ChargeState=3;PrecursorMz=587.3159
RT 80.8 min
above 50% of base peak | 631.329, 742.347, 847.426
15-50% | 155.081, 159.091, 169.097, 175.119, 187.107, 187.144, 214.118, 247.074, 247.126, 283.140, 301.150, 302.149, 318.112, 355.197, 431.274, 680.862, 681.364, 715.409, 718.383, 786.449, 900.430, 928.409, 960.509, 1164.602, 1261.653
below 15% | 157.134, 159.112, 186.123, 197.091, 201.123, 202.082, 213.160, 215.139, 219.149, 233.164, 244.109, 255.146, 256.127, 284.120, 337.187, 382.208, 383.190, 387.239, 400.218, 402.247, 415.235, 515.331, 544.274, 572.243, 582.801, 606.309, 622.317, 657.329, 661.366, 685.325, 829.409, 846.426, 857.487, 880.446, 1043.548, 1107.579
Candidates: {"VNSVVPGFIEGTEGAKR": "secure"}
Elemental formula: C77H126N22O25; Calculated monoisotopic mass: 1758.9264 Da; Error: -0.3 ppm; Matched intensity: 58%; Bonds covered: 12 of 16; Source protein: Oxidoreductase, short-chain dehydrogenase/reductase family (SPO3369, Q5LN43)
Peak labels:
| m/z | ion |
|---|---|
| 175.119 | y1 |
| 431.274 | y4 |
| 661.366 | y6 |
| 718.383 | y7 |
| 847.426 | y8 |
| 960.509 | y9 |
| 1107.579 | y10 |
| 1164.602 | y11 |
| 582.801 | y11++ |
| 1261.653 | y12 |
| 631.329 | y12++ |
| 680.862 | y13++ |
| 214.118 | b2 |
| 301.150 | b3 |
| 400.218 | b4 |
| 829.409 | y8-H2O |
| 197.091 | b2-NH3 |
| 283.140 | b3-H2O |
| 284.120 | b3-NH3 |
| 382.208 | b4-H2O |
| 383.190 | b4-NH3 |
| 186.123 | a2 |
| 155.081 | PG internal |
| 159.112 | SV-CO internal |
| 169.097 | SV-H2O internal |
| 187.107 | SV internal |
| 202.082 | NS internal |
| 302.149 | PGF internal |
| 415.235 | PGFI internal |
| 544.274 | PGFIE internal |
| 681.364 | y13++ 13C |

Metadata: The study's record names Alteromonas macleodii and Ruegeria pomeroyi DSS-3. Experimental condition: strain: DSS-3; material: cells; medium: acetate. Proteolytic enzyme: trypsin. MS/MS acquired on Orbitrap Fusion.